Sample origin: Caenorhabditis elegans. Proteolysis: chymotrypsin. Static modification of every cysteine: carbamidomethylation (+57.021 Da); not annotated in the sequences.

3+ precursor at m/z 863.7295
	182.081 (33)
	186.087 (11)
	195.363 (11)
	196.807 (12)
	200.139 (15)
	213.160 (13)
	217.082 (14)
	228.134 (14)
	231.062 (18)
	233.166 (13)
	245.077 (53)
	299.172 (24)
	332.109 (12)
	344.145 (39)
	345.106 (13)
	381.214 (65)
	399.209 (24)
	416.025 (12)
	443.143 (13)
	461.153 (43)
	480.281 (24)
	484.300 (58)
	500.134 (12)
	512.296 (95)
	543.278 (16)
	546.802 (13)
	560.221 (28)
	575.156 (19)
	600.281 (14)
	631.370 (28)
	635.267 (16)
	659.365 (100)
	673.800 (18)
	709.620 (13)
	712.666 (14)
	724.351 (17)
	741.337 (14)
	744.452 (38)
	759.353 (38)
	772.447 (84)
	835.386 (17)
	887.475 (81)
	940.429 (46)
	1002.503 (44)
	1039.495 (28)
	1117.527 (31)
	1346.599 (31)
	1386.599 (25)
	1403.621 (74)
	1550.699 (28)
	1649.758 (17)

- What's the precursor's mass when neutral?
  Using (m/z − 1.00728) × 3, the mass is 2588.167 Da.

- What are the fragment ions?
  m/z 182.081: y1 +Y
m/z 381.214: y3 +KA
m/z 480.281: y4 +V
m/z 724.351: y6 +DE
m/z 940.429: y8 +SE
m/z 1039.495: y9 +V
m/z 399.209: b3 +RQN
m/z 512.296: b4 +I
m/z 659.365: b5 +F
m/z 772.447: b6 +L
m/z 887.475: b7 +D
m/z 1002.503: b8 +D
m/z 1117.527: b9 +D
m/z 1346.599: b11 +ND
m/z 673.800: b11++
m/z 1403.621: b12 +G
m/z 1550.699: b13 +F
m/z 1649.758: b14 +V
m/z 835.386: y7-H2O
m/z 1386.599: b12-NH3
m/z 484.300: a4
m/z 631.370: a5
m/z 744.452: a6
m/z 200.139: int. KA
m/z 217.082: int. SE
m/z 228.134: int. NI
m/z 231.062: int. DD
m/z 245.077: int. ED
m/z 332.109: int. SED
m/z 344.145: int. LDD
m/z 345.106: int. DDN
m/z 461.153: int. SEDE

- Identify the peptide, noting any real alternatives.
  RQNIFLDDDNDGFVSEDEVKAY, 0.99

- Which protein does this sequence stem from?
  Glucosidase 2 subunit beta (CELE_ZK1307.8, G5EC87), residues 240 to 261.

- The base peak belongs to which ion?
  m/z 659.365 corresponds to b5, i.e. the first 5 residues (RQNIF), charge 1+.

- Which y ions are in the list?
  y1, y3, y4, y6, y8 and y9.

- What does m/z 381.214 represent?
  m/z 381.214 = y3; the last 3 residues (KAY), charge 1+.